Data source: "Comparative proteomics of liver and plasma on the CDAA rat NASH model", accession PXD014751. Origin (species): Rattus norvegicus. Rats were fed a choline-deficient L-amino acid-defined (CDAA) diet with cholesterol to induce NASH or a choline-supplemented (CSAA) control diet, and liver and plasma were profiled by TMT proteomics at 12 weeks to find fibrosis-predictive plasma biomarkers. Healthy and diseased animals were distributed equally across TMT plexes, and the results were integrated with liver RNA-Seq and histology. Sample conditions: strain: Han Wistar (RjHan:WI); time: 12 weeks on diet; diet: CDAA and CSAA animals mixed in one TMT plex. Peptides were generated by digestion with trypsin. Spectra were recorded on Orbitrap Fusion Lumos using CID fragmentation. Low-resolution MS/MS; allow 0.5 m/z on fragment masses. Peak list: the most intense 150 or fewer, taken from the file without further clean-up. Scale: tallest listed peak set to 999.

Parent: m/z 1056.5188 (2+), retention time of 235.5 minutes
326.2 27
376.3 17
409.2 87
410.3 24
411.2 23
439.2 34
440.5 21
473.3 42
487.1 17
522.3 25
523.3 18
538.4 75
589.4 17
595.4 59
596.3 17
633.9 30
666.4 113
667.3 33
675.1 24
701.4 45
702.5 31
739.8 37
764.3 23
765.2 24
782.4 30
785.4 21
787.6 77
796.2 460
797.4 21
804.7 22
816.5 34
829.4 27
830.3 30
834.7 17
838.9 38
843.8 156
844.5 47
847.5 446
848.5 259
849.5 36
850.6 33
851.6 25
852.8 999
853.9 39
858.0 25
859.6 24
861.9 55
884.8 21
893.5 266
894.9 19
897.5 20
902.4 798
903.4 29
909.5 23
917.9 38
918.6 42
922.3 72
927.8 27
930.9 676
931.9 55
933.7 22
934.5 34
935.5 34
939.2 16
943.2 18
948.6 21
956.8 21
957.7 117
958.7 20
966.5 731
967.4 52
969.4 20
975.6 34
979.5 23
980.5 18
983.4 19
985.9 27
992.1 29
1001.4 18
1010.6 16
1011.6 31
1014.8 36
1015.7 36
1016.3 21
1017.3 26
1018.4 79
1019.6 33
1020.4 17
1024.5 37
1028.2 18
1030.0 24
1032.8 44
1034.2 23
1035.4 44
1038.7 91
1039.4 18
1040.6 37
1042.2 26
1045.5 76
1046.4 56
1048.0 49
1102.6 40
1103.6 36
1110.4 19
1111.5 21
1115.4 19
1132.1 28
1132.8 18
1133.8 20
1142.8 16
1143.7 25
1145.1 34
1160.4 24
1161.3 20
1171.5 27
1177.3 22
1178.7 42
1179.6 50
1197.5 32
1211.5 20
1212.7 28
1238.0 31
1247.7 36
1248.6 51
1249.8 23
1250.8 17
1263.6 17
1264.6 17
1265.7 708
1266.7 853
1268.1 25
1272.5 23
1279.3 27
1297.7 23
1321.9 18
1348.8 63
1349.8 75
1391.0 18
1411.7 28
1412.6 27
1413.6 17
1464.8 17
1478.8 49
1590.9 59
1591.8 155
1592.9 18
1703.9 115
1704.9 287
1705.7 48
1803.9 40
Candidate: [TMT6plex]-GSVDIDDNGYPDLIVGAY (probable)
Calculated monoisotopic mass: 2111.0262 Da
Mass error: -1.5 ppm
Matched intensity: 19%
Bond coverage: 8 of 17
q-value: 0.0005
Observed mass: 2111.023 Da
Specificity: one end was not made by the enzyme
Assigned peaks: 409.2 y_4, 410.3 y_4 M+1, 473.3 b_3, 522.3 y_5, 701.4 b_5, 816.5 b_6, 829.4 y_8-H2O, 847.5 y_8, 848.5 y_8 M+1, 1045.5 b_8, 1046.4 b_8 M+1, 1102.6 b_9, 1103.6 b_9 M+1, 1248.6 b_10-NH3, 1249.8 b_10-NH3 M+1, 1265.7 b_10, 1411.7 y_13, 1412.6 y_13 M+1, 1590.9 b_13, 1703.9 b_14